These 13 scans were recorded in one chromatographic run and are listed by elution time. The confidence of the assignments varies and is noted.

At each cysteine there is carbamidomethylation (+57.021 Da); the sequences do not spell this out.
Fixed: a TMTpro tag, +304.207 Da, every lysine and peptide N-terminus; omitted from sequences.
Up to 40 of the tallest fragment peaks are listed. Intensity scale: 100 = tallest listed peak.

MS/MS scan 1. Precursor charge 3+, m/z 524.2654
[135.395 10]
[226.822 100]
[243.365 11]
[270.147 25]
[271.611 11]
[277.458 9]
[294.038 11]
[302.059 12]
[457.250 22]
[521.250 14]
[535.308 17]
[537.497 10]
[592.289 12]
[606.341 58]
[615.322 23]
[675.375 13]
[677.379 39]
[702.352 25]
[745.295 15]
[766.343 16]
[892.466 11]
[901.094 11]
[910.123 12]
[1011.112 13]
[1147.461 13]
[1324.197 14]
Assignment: ETAAQSSAGAAM[Oxidation]R
Chance of being right: 99%
Monoisotopic mass: 1569.7742 Da; Intensity explained: 45%; Organism: Bdellovibrio bacteriovorus; Residues the ladder does not order: E1-T2, G9-R13
Fragment matches:
| m/z | ion |
|---|---|
| 457.250 | y5-64 |
| 521.250 | y5 |
| 535.308 | b2 |
| 592.289 | y6 |
| 606.341 | b3 |
| 615.322 | y7-64 |
| 677.379 | b4 |
| 702.352 | y8-64 |
| 766.343 | y8 |
| 892.466 | b6 |

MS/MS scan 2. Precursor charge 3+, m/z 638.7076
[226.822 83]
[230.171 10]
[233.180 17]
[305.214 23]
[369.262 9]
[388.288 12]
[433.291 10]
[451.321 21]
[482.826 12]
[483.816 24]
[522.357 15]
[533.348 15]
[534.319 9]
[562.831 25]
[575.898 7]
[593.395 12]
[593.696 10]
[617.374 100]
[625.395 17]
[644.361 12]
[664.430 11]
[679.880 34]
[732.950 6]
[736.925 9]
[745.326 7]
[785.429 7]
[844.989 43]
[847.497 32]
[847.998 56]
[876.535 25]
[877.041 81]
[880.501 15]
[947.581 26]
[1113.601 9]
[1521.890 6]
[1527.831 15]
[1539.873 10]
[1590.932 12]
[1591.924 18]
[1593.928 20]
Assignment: KGAVTIATNM[Oxidation]AGR
Chance of being right: 90%
Monoisotopic mass: 1913.1014 Da; Intensity explained: 24%; Organism: Bdellovibrio bacteriovorus; Residues the ladder does not order: G2-A3, I6-N9, M10-R13
Fragment matches:
| m/z | ion |
|---|---|
| 305.214 | cleaved tag |
| 369.262 | b1(2+) |
| 433.291 | b3(2+) |
| 482.826 | b4(2+) |
| 533.348 | b5(2+) |
| 617.374 | parent-64(3+) |
| 732.950 | b9(2+) |
| 785.429 | y8-64 |
| 1113.601 | y12-64 |
| 1593.928 | b10-18 |
Likely interfering peptide: SAAKPSVAAAK/3 at m/z 638.40, with y1 451.321, y2 522.357, b3 534.319, y3 593.395, y4 664.430, y7 947.581

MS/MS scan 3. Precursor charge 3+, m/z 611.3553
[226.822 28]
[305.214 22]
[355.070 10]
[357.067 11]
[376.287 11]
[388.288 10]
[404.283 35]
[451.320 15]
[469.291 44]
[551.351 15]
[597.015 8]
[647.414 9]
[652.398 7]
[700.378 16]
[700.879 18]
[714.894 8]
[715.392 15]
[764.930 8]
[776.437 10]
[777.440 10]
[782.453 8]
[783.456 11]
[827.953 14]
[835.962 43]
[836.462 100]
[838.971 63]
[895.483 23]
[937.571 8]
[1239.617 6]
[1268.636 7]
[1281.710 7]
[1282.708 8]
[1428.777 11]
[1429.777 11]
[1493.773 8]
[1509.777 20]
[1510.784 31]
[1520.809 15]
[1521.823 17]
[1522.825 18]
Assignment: VFTQDATTGRK
Chance of being right: 99%
Monoisotopic mass: 1831.0449 Da; Intensity explained: 32%; Organism: Bdellovibrio bacteriovorus; Residues the ladder does not order: Q4-D5, A6-R10
Fragment matches:
| m/z | ion |
|---|---|
| 305.214 | cleaved tag |
| 376.287 | a1 |
| 404.283 | b1 |
| 451.320 | y1 |
| 469.291 | y6(2+) |
| 551.351 | b2 |
| 647.414 | y3-17 |
| 652.398 | b3 |
| 714.894 | y10(2+) |
| 895.483 | b5 |
| 937.571 | y6 |
| 1281.710 | y9 |
| 1282.708 | y9 isotope |
| 1428.777 | y10 |
| 1429.777 | y10 isotope |

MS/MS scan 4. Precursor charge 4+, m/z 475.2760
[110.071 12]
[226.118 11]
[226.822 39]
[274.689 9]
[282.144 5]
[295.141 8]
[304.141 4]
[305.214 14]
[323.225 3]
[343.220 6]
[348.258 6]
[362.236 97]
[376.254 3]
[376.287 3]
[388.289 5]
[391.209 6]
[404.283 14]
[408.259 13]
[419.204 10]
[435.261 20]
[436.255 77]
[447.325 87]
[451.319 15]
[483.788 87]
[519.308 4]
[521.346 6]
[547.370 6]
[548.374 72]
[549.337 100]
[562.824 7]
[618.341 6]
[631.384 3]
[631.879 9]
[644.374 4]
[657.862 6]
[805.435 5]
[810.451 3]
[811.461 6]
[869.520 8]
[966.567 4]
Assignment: MLPQSAPPSHPK
Chance of being right: 99%
Monoisotopic mass: 1897.0741 Da; Intensity explained: 60%; Organism: Bdellovibrio bacteriovorus; Residues the ladder does not order: P3-Q4, P8-S9
Fragment matches:
| m/z | ion |
|---|---|
| 110.071 | imm(H) |
| 226.118 | internal-PQ |
| 274.689 | y2(2+) |
| 282.144 | internal-PPS |
| 305.214 | cleaved tag |
| 343.220 | y3(2+) |
| 408.259 | a1 |
| 419.204 | internal-PPSH |
| 435.261 | y5(2+) |
| 436.255 | b1 |
| 451.319 | y1 |
| 483.788 | y6(2+) |
| 519.308 | y7(2+) |
| 521.346 | a2 |
| 548.374 | y2 |
| 549.337 | b2 |
| 562.824 | y8(2+) |
| 618.341 | y9-17(2+) |
| 869.520 | y5 |
| 966.567 | y6 |

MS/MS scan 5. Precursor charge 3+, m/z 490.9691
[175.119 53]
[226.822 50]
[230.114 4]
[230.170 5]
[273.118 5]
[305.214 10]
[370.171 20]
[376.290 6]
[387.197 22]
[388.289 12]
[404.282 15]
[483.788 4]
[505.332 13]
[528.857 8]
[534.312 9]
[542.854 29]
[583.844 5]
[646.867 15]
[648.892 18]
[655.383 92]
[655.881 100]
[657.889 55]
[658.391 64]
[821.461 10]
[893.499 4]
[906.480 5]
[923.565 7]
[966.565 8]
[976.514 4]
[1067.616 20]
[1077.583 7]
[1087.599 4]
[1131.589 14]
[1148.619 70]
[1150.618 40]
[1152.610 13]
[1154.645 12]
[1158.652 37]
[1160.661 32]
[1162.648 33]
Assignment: VTFKPDR
Chance of being right: 98%
Monoisotopic mass: 1469.8851 Da; Intensity explained: 25%; Organism: Bdellovibrio bacteriovorus; Residues the ladder does not order: F3-K4, P5-D6
Fragment matches:
| m/z | ion |
|---|---|
| 175.119 | y1 |
| 273.118 | y2-17 |
| 305.214 | cleaved tag |
| 370.171 | y3-17 |
| 376.290 | a1 |
| 387.197 | y3 |
| 404.282 | b1 |
| 483.788 | y5(2+) |
| 505.332 | b2 |
| 534.312 | y6(2+) |
| 542.854 | b4(2+) |
| 648.892 | b6(2+) |
| 966.565 | y5 |
| 1067.616 | y6 |

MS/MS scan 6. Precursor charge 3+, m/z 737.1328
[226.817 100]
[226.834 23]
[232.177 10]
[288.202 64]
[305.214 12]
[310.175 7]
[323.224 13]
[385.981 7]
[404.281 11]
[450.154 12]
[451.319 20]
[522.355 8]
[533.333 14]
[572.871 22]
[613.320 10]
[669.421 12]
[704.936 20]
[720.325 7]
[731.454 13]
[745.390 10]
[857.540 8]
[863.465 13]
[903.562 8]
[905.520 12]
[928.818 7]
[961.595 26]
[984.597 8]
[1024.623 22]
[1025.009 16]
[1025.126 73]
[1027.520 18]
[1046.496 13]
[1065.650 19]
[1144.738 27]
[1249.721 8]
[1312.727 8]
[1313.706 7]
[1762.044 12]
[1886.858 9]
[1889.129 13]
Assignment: VGGKDPIKVDIR
Chance of being right: 90%
Monoisotopic mass: 2208.3776 Da; Intensity explained: 31%; Residues the ladder does not order: G2-D5, P6-D10, I11-R12
Fragment matches:
| m/z | ion |
|---|---|
| 288.202 | y2 |
| 305.214 | cleaved tag |
| 404.281 | b1 |
| 533.333 | b5(2+) |
| 572.871 | y7(2+) |
| 731.454 | parent-17(3+) |
| 857.540 | internal-PIKVD |
| 903.562 | y11(2+) |
| 961.595 | b10(2+) |
| 1065.650 | b5 |
| 1144.738 | y7 |

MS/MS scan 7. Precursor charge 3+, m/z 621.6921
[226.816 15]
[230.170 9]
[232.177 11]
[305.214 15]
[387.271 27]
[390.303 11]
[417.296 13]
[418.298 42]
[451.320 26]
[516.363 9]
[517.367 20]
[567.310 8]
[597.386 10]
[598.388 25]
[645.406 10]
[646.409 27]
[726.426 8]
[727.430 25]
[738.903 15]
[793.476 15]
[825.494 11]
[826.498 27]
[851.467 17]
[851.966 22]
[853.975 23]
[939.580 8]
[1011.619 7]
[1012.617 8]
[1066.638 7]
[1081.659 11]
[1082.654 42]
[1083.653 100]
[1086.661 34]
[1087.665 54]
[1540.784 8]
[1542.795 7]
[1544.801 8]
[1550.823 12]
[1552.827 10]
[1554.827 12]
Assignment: FDNTKFDLVR
Chance of being right: 90%
Monoisotopic mass: 1862.0547 Da; Intensity explained: 10%; Organism: Bdellovibrio bacteriovorus; Residues the ladder does not order: F1-D2, N3-T4, K5-D7, L8-R10
Fragment matches:
| m/z | ion |
|---|---|
| 305.214 | cleaved tag |
| 387.271 | y3 |
| 567.310 | b2 |
| 738.903 | b7(2+) |
| 1081.659 | y6 |

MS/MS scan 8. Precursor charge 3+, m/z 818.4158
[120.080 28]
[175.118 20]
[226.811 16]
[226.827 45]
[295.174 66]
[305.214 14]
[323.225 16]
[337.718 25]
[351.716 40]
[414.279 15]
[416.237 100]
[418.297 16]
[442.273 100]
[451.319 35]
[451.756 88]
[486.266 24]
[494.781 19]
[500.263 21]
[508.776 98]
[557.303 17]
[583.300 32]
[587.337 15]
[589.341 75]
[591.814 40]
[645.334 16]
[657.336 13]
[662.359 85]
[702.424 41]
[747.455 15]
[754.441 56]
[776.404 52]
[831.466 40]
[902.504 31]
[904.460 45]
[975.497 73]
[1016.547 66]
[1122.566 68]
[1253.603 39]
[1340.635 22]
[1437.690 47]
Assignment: HFLEANPSMFAQNPNYLR
Chance of being right: 99%
Monoisotopic mass: 2452.2282 Da; Intensity explained: 81%; Organism: Bdellovibrio bacteriovorus; Residues the ladder does not order: P14-L17
Fragment matches:
| m/z | ion |
|---|---|
| 120.080 | imm(F) |
| 175.118 | y1 |
| 295.174 | b2(2+) |
| 305.214 | cleaved tag |
| 351.716 | b3(2+) |
| 414.279 | a1 |
| 416.237 | b4(2+) |
| 442.273 | b1 |
| 451.756 | b5(2+) |
| 500.263 | b6-17(2+) |
| 508.776 | b6(2+) |
| 557.303 | b7(2+) |
| 589.341 | b2 |
| 591.814 | b8-18(2+) |
| 645.334 | y5-17 |
| 657.336 | b9-18(2+) |
| 662.359 | y5 |
| 702.424 | b3 |
| 776.404 | y6 |
| 831.466 | b4 |
| 902.504 | b5 |
| 904.460 | y7 |
| 975.497 | y8 |
| 1016.547 | b6 |
| 1122.566 | y9 |
| 1253.603 | y10 |
| 1340.635 | y11 |
| 1437.690 | y12 |

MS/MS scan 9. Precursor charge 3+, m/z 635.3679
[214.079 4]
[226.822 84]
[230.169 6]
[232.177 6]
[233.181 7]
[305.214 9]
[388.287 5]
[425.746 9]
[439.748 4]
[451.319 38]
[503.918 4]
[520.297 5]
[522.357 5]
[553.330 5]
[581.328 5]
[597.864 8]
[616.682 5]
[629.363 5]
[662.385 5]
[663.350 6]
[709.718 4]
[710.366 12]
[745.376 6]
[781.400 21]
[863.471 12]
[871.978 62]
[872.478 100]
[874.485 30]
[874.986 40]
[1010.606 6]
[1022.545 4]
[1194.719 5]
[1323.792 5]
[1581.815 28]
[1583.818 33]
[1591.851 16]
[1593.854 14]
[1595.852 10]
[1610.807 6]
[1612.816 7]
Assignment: FEEAIQQFKR
Chance of being right: 90%
Monoisotopic mass: 1903.0813 Da; Intensity explained: 14%; Organism: Bdellovibrio bacteriovorus; Residues the ladder does not order: F1-E2, Q7-R10
Fragment matches:
| m/z | ion |
|---|---|
| 305.214 | cleaved tag |
| 553.330 | a2 |
| 581.328 | b2 |
| 597.864 | y7(2+) |
| 629.363 | parent-18(3+) |
| 662.385 | y8(2+) |
| 710.366 | b3 |
| 781.400 | b4 |
| 1010.606 | y5 |
| 1022.545 | b6 |
| 1194.719 | y7 |
| 1323.792 | y8 |

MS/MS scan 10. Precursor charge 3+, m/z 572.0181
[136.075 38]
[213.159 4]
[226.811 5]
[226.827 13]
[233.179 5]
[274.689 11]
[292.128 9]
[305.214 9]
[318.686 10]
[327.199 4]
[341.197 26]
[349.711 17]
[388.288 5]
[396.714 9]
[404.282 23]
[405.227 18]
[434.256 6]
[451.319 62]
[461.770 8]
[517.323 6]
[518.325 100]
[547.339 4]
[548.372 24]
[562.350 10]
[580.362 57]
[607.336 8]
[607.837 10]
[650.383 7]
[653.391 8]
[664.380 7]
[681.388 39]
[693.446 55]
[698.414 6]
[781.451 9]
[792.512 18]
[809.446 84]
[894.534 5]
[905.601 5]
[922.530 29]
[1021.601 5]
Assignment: VNYQLVLEK
Chance of being right: 99%
Monoisotopic mass: 1713.0322 Da; Intensity explained: 73%; Organism: Bdellovibrio bacteriovorus; Residues the ladder does not order: none
Fragment matches:
| m/z | ion |
|---|---|
| 136.075 | imm(Y) |
| 213.159 | internal-LV |
| 292.128 | internal-YQ |
| 305.214 | cleaved tag |
| 404.282 | b1 |
| 451.319 | y1 |
| 518.325 | b2 |
| 562.350 | y2-18 |
| 580.362 | y2 |
| 653.391 | a3 |
| 681.388 | b3 |
| 693.446 | y3 |
| 781.451 | a4 |
| 792.512 | y4 |
| 809.446 | b4 |
| 894.534 | a5 |
| 905.601 | y5 |
| 922.530 | b5 |
| 1021.601 | b6 |

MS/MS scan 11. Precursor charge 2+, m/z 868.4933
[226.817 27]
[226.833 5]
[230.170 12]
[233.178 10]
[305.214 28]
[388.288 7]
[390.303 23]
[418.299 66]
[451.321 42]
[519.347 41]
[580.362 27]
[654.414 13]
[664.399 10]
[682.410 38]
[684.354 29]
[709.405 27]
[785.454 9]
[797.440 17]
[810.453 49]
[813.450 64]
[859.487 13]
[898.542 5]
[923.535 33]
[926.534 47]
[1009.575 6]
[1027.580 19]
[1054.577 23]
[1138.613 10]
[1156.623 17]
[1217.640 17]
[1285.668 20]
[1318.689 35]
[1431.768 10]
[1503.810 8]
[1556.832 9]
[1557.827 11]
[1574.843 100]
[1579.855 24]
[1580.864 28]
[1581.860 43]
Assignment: LTYMLTEEK
Chance of being right: 65%
Next best: LTYMITEEK (35%)
Mass alone cannot separate the I and L versions.
Fragment matches (top candidate):
| m/z | ion |
|---|---|
| 305.214 | cleaved tag |
| 390.303 | a1 |
| 418.299 | b1 |
| 451.321 | y1 |
| 519.347 | b2 |
| 580.362 | y2 |
| 654.414 | a3 |
| 664.399 | b3-18 |
| 682.410 | b3 |
| 709.405 | y3 |
| 785.454 | a4 |
| 810.453 | y4 |
| 813.450 | b4 |
| 859.487 | parent-18(2+) |
| 898.542 | a5 |
| 923.535 | y5 |
| 926.534 | b5 |
| 1009.575 | b6-18 |
| 1027.580 | b6 |
| 1054.577 | y6 |
| 1138.613 | b7-18 |
| 1156.623 | b7 |
| 1217.640 | y7 |
| 1285.668 | b8 |
| 1318.689 | y8 |

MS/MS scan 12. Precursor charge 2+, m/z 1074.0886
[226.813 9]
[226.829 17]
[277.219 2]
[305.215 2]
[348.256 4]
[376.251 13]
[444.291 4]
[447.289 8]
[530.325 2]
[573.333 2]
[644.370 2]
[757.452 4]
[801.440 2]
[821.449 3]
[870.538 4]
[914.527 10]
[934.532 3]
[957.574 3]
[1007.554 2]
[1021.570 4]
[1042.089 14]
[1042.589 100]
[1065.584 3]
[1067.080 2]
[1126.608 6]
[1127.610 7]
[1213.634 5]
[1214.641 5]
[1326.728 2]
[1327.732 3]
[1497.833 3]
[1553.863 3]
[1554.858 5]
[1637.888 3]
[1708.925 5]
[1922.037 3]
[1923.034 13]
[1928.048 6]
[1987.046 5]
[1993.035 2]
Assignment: AAM[Oxidation]GGLLSPDIVEEVLGR
Chance of being right: 99%
Monoisotopic mass: 2146.1628 Da; Intensity explained: 40%; Organism: Bdellovibrio bacteriovorus; Residues the ladder does not order: G4-L6, P9-D10, V12-E13, V15-R18
Fragment matches:
| m/z | ion |
|---|---|
| 305.215 | cleaved tag |
| 348.256 | a1 |
| 376.251 | b1 |
| 444.291 | y4 |
| 447.289 | b2 |
| 530.325 | b3-64 |
| 573.333 | y5 |
| 644.370 | b5-64 |
| 757.452 | b6-64 |
| 801.440 | y7 |
| 821.449 | b6 |
| 870.538 | b7-64 |
| 914.527 | y8 |
| 934.532 | b7 |
| 1021.570 | b8 |
| 1042.089 | parent-64(2+) |
| 1065.584 | parent-17(2+) |
| 1126.608 | y10 |
| 1127.610 | y10 isotope |
| 1213.634 | y11 |
| 1214.641 | y11 isotope |
| 1326.728 | y12 |
| 1327.732 | y12 isotope |
| 1553.863 | y15 |
| 1554.858 | y15 isotope |

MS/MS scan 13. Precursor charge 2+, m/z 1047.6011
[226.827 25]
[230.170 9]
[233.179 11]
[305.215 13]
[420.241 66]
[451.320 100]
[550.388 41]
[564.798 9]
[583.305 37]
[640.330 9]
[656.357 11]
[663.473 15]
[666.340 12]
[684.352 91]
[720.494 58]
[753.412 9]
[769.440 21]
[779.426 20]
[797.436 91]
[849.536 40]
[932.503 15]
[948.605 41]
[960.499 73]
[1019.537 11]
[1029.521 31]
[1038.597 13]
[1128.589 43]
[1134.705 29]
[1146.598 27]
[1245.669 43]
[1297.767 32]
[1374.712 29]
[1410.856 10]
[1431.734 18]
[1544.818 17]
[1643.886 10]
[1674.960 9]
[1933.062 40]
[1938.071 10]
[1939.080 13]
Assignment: DYTIYSVVEGLVK
Chance of being right: 99%
Monoisotopic mass: 2093.1906 Da; Intensity explained: 88%; Organism: Bdellovibrio bacteriovorus; Residues the ladder does not order: S6-V7
Fragment matches:
| m/z | ion |
|---|---|
| 305.215 | cleaved tag |
| 420.241 | b1 |
| 451.320 | y1 |
| 550.388 | y2 |
| 583.305 | b2 |
| 656.357 | a3 |
| 663.473 | y3 |
| 666.340 | b3-18 |
| 684.352 | b3 |
| 720.494 | y4 |
| 769.440 | a4 |
| 779.426 | b4-18 |
| 797.436 | b4 |
| 849.536 | y5 |
| 932.503 | a5 |
| 948.605 | y6 |
| 960.499 | b5 |
| 1029.521 | b6-18 |
| 1038.597 | parent-18(2+) |
| 1128.589 | b7-18 |
| 1134.705 | y8 |
| 1146.598 | b7 |
| 1245.669 | b8 |
| 1297.767 | y9 |
| 1374.712 | b9 |
| 1410.856 | y10 |
| 1431.734 | b10 |
| 1544.818 | b11 |
| 1643.886 | b12 |
| 1674.960 | y12 |

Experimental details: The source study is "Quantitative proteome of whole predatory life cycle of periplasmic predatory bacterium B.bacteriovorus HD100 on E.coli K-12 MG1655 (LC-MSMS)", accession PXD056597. The sample under study is from Bdellovibrio bacteriovorus HD100. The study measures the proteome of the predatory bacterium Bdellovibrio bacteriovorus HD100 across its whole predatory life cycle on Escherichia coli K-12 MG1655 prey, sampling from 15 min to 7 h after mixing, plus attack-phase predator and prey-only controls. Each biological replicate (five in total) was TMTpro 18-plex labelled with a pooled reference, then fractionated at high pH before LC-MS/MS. The sample: strain: HD100 and K-12 MG1655; material: cell pellet; genotype: wild type; medium: Ca/HEPES buffer. Digested with trypsin. Acquisition instrument: Orbitrap Fusion Lumos.